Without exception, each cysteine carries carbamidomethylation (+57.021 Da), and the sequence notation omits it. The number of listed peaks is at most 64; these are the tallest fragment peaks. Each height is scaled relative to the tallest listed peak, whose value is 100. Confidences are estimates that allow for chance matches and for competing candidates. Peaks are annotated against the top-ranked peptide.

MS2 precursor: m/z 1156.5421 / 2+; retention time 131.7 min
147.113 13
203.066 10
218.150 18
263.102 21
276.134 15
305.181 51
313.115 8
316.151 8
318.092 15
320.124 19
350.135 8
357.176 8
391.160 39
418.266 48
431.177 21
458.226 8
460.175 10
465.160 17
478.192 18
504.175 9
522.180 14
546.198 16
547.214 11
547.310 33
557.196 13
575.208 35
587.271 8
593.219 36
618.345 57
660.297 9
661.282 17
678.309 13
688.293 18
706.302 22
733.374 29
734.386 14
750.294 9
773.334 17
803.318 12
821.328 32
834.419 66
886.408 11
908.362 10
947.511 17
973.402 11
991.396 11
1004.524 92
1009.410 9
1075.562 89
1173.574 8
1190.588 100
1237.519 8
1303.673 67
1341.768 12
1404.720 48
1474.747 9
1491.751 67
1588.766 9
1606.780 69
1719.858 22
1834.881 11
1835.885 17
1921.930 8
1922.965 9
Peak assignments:
* 1190.588 = y12+
* 1004.524 = y10+
* 1075.562 = y11+
* 1606.780 = y16+
* 1491.751 = y15+
* 1303.673 = y13+
* 834.419 = y8+
* 618.345 = y6+
* 305.181 = y3+
* 1404.720 = y14+
* 418.266 = y4+
* 391.160 = b4+
* 593.219 = b6+
* 575.208 = b6-H2O+
* 547.310 = y5+
* 821.328 = b8+
* 733.374 = y7+
* 1719.858 = y17+
* 706.302 = b7+
* 263.102 = int(FD)
* 431.177 = int(DSDL)
* 320.124 = int(GFD)
* 688.293 = b7-H2O+
* 478.192 = b5+
* 218.150 = y2+
* 465.160 = int(FDSD)
* 1835.885 = y18+ isotope
* 947.511 = y9+
* 276.134 = b3+
* 318.092 = int(DSD)
* 147.113 = y1+
* 678.309 = a7+
* 803.318 = b8-H2O+
* 991.396 = b10-H2O+
* 1834.881 = y18+
* 908.362 = b9+
* 203.066 = int(DS)
* 1588.766 = y16-H2O+
* 1009.410 = b10+
* 316.151 = int(SDL)
* 1237.519 = b12+
* 350.135 = int(FDS)
* 357.176 = int(LDAG)
* 1921.930 = y19+
Peptide: AGFDSDLDSTLDAGLTDAELSAK
Confidence: 99%
Modifications: none
Elemental formula: C97H154N24O41
Precursor mass error: -0.3 ppm
Share of listed intensity explained: 86%
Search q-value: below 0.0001
Species: Bdellovibrio bacteriovorus
Residues whose order the peaks leave open: A1-F3

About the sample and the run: Experimental condition: organism: Bdellovibrio bacteriovorus; material: cells; extract: whole cell extract; method: Q Exactive, HCD, 120 min gradient. The digestion used trypsin. Fragmentation: HCD.